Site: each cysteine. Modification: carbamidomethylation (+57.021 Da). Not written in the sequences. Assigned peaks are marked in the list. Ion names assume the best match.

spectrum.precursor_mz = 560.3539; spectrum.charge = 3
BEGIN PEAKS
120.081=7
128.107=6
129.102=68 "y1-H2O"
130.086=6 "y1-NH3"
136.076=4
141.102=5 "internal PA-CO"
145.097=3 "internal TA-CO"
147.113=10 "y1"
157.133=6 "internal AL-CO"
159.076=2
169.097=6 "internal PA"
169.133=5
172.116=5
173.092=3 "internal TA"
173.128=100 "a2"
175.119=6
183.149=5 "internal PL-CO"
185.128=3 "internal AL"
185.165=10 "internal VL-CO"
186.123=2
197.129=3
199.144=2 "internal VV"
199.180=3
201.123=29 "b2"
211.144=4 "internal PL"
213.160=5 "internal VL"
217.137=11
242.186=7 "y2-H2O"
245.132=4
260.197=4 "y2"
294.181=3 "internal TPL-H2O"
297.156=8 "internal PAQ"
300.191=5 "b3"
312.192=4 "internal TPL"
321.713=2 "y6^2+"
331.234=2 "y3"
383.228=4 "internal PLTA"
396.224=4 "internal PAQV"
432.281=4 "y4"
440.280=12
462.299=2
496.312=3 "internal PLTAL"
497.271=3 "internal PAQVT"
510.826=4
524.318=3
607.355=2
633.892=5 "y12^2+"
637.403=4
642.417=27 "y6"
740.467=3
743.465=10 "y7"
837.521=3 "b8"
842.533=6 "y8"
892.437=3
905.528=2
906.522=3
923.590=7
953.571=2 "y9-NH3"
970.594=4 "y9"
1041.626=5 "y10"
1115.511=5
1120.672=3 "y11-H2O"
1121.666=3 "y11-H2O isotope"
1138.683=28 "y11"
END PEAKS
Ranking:
#1 TVVLKPAQVTPLTALK [secure, 99%]
Modified residues: none | Calculated monoisotopic mass: 1678.0393 Da | Intensity explained: 79% | Backbone bonds with an ion: 13 of 15 | Organism: Dicentrarchus labrax | Termini: one end was not made by the enzyme

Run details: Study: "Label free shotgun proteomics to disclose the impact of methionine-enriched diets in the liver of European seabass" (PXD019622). The sample was sourced from Dicentrarchus labrax. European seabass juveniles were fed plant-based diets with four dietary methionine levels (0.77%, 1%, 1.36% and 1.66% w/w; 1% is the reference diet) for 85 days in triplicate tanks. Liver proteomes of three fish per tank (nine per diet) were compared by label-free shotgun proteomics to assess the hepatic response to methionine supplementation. Conditions of this sample: material: liver; time: 85 days of feeding. enzyme=trypsin. Spectrometer: Q Exactive.